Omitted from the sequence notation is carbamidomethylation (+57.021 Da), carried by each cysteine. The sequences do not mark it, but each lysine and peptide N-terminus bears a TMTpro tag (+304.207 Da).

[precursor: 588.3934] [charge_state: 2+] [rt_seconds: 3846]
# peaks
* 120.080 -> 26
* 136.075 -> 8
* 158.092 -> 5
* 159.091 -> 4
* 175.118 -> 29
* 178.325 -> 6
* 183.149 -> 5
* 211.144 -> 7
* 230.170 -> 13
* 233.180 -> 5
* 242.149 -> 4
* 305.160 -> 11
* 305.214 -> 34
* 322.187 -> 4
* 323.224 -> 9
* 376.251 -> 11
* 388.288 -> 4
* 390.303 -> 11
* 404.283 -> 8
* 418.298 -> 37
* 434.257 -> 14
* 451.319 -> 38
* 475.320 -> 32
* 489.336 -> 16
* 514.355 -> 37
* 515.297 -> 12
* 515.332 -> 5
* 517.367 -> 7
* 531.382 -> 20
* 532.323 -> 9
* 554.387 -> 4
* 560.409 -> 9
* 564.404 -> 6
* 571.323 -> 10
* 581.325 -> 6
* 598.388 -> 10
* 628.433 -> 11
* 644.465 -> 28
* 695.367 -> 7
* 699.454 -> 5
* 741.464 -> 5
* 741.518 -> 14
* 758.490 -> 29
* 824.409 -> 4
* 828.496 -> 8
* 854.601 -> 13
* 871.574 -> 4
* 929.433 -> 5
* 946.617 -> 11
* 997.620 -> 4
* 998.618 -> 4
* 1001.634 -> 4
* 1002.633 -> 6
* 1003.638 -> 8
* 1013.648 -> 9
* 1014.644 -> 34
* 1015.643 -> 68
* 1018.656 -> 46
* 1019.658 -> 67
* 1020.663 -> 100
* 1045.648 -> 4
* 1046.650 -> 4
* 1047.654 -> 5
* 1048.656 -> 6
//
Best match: LLLPLFR
Posterior probability: 85%
Close rivals: ILLPLFR (10%)
Mass error: -3.4 ppm
Intensity explained: 29%
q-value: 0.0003
Stretches of unproven order: none
Fragment matches (best match): 120.080 [immonium F] | 158.092 [y1-NH3] | 175.118 [y1] | 305.160 [y2-NH3] | 305.214 [whole tag] | 322.187 [y2] | 390.303 [a1] | 418.298 [b1] | 515.297 [y4-NH3] | 531.382 [b2] | 532.323 [y4] | 644.465 [b3] | 741.464 [y6-NH3] | 741.518 [b4] | 758.490 [y6] | 854.601 [b5]

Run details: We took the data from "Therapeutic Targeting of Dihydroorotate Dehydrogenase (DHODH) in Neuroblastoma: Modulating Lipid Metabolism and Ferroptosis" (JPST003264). The sample comes from Homo sapiens. Sample conditions: strain: SK-N-BE(2)C; material: cells; medium: DMEM with 10% fetal bovine serum; mixed conditions: Regorafenib vs DMSO vehicle, DHODH shRNA knockdown vs LacZ control; fraction: fraction 7. Cleavage enzyme: trypsin. Fragmentation by HCD; spectra measured on Orbitrap Fusion Lumos.